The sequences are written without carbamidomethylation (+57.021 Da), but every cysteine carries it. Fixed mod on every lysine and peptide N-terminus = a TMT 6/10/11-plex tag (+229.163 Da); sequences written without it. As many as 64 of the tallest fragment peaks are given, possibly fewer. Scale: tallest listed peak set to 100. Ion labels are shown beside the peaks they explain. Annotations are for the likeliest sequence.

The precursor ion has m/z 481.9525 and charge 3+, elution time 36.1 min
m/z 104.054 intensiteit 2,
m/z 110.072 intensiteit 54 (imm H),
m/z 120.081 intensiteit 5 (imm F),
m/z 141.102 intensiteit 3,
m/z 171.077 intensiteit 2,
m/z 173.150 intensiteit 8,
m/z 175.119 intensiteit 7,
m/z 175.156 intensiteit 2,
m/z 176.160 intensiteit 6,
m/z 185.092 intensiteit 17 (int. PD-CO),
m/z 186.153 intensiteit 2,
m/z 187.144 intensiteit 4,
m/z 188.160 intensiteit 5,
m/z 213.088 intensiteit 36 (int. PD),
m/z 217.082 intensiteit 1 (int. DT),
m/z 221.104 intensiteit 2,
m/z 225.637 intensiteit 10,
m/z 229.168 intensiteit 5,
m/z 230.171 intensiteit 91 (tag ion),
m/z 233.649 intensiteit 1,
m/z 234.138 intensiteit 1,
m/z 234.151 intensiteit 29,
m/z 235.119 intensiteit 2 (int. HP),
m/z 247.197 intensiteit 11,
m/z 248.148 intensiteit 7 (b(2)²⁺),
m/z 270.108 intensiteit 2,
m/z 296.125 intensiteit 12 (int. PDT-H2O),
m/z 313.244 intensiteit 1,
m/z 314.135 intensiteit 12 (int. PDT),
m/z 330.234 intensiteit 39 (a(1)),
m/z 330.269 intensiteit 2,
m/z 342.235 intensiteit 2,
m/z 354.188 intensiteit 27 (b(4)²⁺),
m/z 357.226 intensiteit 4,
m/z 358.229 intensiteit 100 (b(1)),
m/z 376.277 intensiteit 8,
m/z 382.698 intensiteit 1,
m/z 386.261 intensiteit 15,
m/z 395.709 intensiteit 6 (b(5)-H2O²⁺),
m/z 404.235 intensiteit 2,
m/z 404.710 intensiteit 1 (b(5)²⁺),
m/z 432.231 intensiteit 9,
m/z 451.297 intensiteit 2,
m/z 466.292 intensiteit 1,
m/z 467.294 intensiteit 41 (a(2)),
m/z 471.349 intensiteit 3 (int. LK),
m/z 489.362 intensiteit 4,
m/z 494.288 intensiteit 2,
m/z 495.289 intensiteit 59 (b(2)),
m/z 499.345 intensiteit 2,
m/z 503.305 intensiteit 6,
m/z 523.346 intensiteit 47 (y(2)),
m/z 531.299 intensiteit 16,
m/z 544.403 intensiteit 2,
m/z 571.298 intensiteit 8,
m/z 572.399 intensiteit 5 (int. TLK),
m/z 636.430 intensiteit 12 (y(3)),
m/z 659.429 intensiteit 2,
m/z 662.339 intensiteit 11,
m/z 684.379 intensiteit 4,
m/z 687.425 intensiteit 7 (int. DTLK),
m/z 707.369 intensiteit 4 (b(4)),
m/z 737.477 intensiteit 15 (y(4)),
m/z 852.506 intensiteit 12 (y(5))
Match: QHPDTLKF
ID confidence: 0.50
Competing matches: QHPDTIKF [0.50]
The sequence fits with Ile and with Leu.

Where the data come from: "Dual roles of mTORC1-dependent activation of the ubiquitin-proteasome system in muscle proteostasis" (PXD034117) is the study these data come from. This sample is of Mus musculus origin. Conditions of this sample: material: skeletal muscle. The sample was digested using trypsin. Instrument used: Q Exactive HF.